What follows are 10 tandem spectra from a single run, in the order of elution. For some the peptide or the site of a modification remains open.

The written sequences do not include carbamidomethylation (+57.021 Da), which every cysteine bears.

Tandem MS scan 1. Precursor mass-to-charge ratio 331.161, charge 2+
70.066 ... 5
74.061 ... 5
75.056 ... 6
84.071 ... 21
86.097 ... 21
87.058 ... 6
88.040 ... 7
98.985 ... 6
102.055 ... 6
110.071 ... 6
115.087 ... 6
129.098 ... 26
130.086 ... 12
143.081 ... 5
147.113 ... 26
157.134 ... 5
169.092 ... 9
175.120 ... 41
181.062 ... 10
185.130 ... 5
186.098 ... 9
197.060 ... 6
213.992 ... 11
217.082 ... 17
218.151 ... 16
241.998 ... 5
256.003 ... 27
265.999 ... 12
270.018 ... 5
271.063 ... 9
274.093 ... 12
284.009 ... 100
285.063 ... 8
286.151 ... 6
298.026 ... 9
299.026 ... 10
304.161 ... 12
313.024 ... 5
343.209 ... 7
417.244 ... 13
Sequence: no peptide assigned

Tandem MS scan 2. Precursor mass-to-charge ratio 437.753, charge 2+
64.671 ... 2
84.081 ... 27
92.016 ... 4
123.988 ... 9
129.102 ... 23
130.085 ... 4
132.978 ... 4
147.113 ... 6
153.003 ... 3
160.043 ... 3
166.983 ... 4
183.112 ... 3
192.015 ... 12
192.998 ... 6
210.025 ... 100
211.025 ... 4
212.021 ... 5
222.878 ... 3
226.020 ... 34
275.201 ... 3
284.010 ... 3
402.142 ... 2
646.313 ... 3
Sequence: no confident match

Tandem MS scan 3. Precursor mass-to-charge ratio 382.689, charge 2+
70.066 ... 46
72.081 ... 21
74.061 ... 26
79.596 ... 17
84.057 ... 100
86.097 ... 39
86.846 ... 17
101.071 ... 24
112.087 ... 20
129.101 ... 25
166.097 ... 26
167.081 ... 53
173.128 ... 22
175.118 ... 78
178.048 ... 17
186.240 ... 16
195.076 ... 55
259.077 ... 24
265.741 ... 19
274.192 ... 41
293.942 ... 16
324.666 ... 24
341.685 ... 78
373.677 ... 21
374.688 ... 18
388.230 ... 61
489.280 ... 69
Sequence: ATGM[+15.9949]NVR, 40%; or none of these, 60%
Explained peaks: 175.118 y1 | 388.230 y3 | 274.192 y2 | 74.061 Imm-T | 373.677 prec-H2O++ | 72.081 Imm-V | 112.087 Imm-R-NH3

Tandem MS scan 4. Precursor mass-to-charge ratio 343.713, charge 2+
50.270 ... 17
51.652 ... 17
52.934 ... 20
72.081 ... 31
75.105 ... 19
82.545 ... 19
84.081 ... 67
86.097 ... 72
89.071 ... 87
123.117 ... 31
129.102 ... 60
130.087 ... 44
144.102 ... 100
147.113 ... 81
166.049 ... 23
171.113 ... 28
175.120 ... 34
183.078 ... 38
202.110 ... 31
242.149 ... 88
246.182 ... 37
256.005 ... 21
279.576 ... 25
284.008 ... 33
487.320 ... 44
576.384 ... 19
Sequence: no confident match

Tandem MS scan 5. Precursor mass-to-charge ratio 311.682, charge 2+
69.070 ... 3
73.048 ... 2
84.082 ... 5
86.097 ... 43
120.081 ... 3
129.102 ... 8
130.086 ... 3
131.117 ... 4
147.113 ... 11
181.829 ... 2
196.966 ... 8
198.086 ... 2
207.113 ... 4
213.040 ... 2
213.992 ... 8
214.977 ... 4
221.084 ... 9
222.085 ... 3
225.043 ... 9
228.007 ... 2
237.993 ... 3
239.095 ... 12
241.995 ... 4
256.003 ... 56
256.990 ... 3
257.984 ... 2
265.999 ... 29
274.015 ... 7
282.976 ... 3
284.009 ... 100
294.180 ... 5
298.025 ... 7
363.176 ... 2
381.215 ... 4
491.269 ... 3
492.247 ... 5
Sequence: none found

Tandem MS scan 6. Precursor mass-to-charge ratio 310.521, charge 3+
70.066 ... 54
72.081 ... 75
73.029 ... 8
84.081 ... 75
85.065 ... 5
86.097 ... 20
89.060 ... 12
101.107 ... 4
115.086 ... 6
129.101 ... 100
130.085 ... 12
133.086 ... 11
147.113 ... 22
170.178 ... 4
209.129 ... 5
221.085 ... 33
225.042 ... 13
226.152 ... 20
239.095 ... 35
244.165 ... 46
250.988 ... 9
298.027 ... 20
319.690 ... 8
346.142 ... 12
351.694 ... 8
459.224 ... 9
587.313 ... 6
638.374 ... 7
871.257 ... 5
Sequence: no confident match

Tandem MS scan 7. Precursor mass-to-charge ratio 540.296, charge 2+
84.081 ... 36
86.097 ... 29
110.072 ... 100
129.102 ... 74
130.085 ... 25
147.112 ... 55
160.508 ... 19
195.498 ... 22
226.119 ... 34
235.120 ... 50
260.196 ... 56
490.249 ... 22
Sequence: HPQVKDDLK, 90%
Bonds covered: 4 of 8 | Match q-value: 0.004 | Protein match: UTP--glucose-1-phosphate uridylyltransferase (cap4C, P58313)
Explained peaks: 110.072 Imm-H | 129.102 y1-H2O | 260.196 y2 | 147.112 y1 | 235.120 b2 | 84.081 Imm-K-NH3 | 226.119 internal PQ | 86.097 Imm-L/I | 130.085 y1-NH3 | 490.249 y4

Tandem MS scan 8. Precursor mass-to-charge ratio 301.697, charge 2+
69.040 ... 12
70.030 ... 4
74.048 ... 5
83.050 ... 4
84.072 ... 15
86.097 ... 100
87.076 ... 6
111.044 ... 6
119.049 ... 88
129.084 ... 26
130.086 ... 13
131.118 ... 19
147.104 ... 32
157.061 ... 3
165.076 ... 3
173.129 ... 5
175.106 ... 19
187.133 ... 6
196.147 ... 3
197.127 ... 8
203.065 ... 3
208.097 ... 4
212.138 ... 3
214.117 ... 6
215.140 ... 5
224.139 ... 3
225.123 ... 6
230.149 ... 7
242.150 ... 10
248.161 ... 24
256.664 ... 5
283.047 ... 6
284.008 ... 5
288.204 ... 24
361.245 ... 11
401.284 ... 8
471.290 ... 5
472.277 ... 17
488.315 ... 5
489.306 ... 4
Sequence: unassigned

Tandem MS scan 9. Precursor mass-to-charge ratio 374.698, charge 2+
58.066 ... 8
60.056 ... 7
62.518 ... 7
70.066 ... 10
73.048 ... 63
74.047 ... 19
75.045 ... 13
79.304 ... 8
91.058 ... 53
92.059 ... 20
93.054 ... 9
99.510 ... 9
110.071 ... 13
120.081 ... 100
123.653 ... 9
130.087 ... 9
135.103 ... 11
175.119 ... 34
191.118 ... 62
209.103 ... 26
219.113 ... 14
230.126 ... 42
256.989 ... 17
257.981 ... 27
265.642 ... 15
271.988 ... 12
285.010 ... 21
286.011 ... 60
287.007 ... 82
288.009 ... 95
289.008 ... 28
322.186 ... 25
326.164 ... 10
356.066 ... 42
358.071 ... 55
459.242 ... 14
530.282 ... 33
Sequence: none found

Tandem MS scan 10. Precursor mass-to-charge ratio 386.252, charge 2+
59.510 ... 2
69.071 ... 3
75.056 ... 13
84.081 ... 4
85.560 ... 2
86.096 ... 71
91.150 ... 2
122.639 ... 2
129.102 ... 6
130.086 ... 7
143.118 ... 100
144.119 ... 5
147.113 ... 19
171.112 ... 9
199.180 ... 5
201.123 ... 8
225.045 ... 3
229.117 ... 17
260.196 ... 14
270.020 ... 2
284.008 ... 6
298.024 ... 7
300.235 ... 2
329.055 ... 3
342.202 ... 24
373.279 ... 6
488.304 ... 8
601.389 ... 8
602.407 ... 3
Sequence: GIIDLIK, 90%
Bonds covered: 5 of 6 | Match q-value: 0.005 | Protein match: Elongation factor G (fusA, Q04MH7)
Explained peaks: 143.118 a2 | 86.096 Imm-L/I | 342.202 internal IID | 147.113 y1 | 229.117 internal ID | 260.196 y2 | 171.112 b2 | 488.304 y4 | 201.123 internal ID-CO | 601.389 y5 | 130.086 y1-NH3 | 373.279 y3 | 129.102 y1-H2O | 144.119 a2 isotope | 84.081 Imm-K-NH3

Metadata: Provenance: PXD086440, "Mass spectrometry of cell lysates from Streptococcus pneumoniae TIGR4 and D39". Organisms in this study: Streptococcus pneumoniae TIGR4 and Streptococcus pneumoniae D39. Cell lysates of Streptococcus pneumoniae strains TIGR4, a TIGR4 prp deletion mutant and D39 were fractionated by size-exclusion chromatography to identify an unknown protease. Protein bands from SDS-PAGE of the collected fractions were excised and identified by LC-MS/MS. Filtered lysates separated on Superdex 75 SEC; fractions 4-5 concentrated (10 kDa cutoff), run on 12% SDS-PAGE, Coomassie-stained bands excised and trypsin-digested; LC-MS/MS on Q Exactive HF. Conditions of this sample: strain: D39; genotype: wild type; material: cell lysate; extract: size-exclusion fractions 4-5, >10 kDa, SDS-PAGE band. Proteolysis: trypsin. Recorded on Q Exactive HF.